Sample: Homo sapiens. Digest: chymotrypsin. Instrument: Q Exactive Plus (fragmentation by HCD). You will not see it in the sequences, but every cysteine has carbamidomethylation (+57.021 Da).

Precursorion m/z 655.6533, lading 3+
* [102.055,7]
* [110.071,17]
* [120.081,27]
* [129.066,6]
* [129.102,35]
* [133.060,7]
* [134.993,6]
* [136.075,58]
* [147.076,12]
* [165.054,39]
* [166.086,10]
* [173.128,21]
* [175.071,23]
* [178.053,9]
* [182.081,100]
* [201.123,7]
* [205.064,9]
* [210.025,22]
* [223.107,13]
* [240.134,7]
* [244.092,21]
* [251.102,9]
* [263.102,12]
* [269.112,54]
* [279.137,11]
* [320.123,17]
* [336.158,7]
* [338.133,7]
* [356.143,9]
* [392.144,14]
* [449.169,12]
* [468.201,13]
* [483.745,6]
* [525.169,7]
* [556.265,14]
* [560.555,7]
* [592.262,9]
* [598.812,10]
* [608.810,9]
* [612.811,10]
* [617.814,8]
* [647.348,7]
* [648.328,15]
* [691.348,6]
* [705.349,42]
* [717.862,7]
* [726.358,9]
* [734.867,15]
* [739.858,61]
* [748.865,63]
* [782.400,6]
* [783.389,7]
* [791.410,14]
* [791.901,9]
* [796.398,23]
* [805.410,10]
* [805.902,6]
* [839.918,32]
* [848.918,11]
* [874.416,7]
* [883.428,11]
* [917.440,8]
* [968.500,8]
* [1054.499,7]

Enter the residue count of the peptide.
17 residues.

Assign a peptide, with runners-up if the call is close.
FDEIQQRHGLANSISSY 99%

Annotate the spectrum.
| m/z | ion |
|---|---|
| 182.081 | y1+ |
| 748.865 | b13++ |
| 739.858 | b13-H2O++ |
| 136.075 | immonium Y |
| 269.112 | y2+ |
| 705.349 | b12++ |
| 839.918 | b15-H2O++ |
| 120.081 | immonium F |
| 796.398 | b14-H2O++ |
| 175.071 | int. SS |
| 173.128 | int. SI-CO |
| 110.071 | immonium H |
| 648.328 | b11++ |
| 392.144 | b3+ |
| 556.265 | y5+ |
| 263.102 | b2+ |
| 147.076 | int. SS-CO |
| 883.428 | b16-H2O++ |
| 848.918 | b15++ |
| 805.410 | b14++ |
| 612.811 | b10++ |
| 356.143 | y3+ |
| 251.102 | y2-H2O+ |
| 917.440 | b7+ |
| 338.133 | y3-H2O+ |
| 1054.499 | b8+ |
| 201.123 | int. SI |
| 102.055 | immonium E |

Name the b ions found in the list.
b2, b3, b7, b8, b10, b11, b12, b13, b14 and b15.

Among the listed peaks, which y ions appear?
y1, y2, y3 and y5.

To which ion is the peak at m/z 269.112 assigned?
The identity of the m/z 269.112 peak is y2+: the last 2 residues (SY), charge 1+.